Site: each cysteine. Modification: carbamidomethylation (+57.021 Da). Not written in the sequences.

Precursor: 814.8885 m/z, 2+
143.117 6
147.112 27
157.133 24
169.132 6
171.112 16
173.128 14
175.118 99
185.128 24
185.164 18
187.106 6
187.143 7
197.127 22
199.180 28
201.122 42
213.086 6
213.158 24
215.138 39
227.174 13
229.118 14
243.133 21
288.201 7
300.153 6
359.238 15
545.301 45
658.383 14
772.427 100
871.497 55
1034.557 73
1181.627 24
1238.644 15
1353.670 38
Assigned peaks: 175.118 (y1 +R), 288.201 (y2 +L), 359.238 (y3 +A), 545.301 (y5 +GE), 658.383 (y6 +L), 772.427 (y7 +N), 871.497 (y8 +V), 1034.557 (y9 +Y), 1181.627 (y10 +F), 1238.644 (y11 +G), 1353.670 (y12 +D), 143.117 (int(LG-CO)), 157.133 (int(AL-CO)), 171.112 (int(LG)), 185.128 (int(AL)), 300.153 (int(LGE))
Peptide: AGM(+15.99)DGFYVNLGEALR (0.99)
Modified residues: oxidation on M3
Chemical formula: C71H109N19O23S
Monoisotopic mass: 1627.7664 Da
Precursor mass error: -2.5 ppm
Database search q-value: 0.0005
Observed mass: 1627.762 Da
Residues the ladder does not order: A1-M3, G11-E12

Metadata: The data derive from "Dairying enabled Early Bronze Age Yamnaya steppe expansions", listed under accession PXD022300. Ancient dental calculus from individuals of the western Eurasian steppe, from the Eneolithic to the Late Bronze Age, was analysed by shotgun palaeoproteomics. The aim was to detect dietary milk proteins and their animal source, and to test whether dairying began at the start of the Early Bronze Age. Each run is one individual's calculus extract. Sample conditions: organism: Homo sapiens; material: dental calculus (ancient). Cleaved with trypsin. The mass spectrometer was Q Exactive HF.